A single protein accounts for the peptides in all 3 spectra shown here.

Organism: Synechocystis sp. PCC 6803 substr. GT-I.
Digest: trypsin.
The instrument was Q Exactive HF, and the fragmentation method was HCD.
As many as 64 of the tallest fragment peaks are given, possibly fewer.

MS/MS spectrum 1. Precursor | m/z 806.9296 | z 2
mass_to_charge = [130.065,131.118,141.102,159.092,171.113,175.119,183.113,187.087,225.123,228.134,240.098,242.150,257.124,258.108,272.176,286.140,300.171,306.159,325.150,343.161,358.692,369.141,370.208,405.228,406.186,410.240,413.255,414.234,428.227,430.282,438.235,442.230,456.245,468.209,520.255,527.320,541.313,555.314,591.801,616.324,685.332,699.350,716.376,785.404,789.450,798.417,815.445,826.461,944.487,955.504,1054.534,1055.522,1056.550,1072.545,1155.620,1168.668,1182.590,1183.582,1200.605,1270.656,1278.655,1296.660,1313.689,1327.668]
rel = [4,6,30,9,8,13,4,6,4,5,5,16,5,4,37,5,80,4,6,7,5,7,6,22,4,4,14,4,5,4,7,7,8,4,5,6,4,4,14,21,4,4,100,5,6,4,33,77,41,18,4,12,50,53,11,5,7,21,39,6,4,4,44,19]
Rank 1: IWLQQEVPVDVMR
Reliability: 99%
Could also be: nothing close
Fragment matches: 716.376: y6 | 300.171: b2 | 1072.545: y9 | 1313.689: y11 | 944.487: y8 | 1200.605: y10 | 272.176: a2 | 815.445: y7 | 405.228: y3 | 1183.582: y10-NH3 | 242.150: int LQ | 413.255: b3 | 591.801: y10-H2O^2+ | 175.119: y1 | 1055.522: y9-NH3 | 159.092: Imm-W | 1182.590: y10-H2O | 370.208: int LQQ | 240.098: int QE-H2O | 428.227: int WLQ | 257.124: int QQ | 520.255: y4 | 358.692: y6^2+ | 541.313: b4 | 306.159: y2 | 798.417: b6 | 1296.660: y11-NH3 | 1054.534: y9-H2O | 699.350: y6-NH3 | 258.108: int QE

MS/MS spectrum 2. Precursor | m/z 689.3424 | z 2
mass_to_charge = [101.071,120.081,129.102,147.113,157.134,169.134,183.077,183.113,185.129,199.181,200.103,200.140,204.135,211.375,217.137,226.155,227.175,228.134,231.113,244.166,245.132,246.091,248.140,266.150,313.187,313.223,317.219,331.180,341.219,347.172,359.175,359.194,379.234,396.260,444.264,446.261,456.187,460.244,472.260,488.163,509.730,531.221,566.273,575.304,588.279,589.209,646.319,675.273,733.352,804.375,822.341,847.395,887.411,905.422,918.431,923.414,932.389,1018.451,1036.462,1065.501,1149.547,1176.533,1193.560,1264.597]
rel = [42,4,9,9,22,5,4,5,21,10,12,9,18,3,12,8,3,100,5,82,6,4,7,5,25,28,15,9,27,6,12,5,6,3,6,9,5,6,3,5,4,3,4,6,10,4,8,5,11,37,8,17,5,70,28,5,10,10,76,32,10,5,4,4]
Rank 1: LAQFANSWTDPK
Reliability: 99%
Could also be: nothing close
Fragment matches: 244.166: y2 | 101.071: Imm-Q | 1065.501: y9 | 313.187: b3 | 157.134: a2 | 185.129: b2 | 847.395: y7 | 733.352: y6 | 588.279: y10-H2O^2+ | 129.102: y1-H2O | 147.113: y1 | 226.155: y2-H2O | 646.319: y5 | 347.172: int AQF | 460.244: y4 | 1176.533: y10-NH3 | 359.194: y3 | 1193.560: y10 | 120.081: Imm-F | 1264.597: y11

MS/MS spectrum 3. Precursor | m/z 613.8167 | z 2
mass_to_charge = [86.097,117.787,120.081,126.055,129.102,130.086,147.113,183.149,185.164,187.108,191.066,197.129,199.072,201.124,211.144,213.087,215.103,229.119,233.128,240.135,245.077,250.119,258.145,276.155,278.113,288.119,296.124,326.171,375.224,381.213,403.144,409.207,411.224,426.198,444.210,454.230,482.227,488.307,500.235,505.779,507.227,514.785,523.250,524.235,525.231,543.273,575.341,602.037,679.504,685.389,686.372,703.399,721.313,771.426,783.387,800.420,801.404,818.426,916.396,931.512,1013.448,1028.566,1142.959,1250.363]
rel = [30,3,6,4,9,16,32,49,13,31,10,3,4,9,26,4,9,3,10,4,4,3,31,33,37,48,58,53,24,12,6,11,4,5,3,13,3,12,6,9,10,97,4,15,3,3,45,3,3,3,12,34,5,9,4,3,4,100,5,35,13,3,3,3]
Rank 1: [Gln->pyro-Glu]-QSPLDQSLVEK
Reliability: 99%
Could also be: nothing close
Fragment matches: 818.426: y7 | 514.785: y9^2+ | 296.124: b3 | 326.171: int PLD | 183.149: int PL-CO | 575.341: y5 | 278.113: b3-H2O | 931.512: y8 | 703.399: y6 | 276.155: y2 | 147.113: y1 | 258.145: y2-H2O | 86.097: Imm-L/I | 211.144: int PL | 375.224: y3 | 130.086: y1-NH3 | 524.235: b5 | 454.230: int PLDQ | 686.372: y6-NH3 | 381.213: a4 | 488.307: y4 | 409.207: b4 | 129.102: y1-H2O | 201.124: int SL | 505.779: y9-H2O^2+ | 721.313: b7-H2O | 199.072: b2 | 801.404: y7-NH3 | 444.210: int LDQS | 685.389: y6-H2O | 1028.566: y9 | 229.119: int LD | 800.420: y7-H2O

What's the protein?
Shikimate dehydrogenase (NADP(+)) (aroE, P74591).

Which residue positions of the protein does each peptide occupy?
LAQFANSWTDPK (162-173), QSPLDQSLVEK (210-220), IWLQQEVPVDVMR (267-279).

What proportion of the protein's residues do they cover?
Coverage 12% (36/290 residues).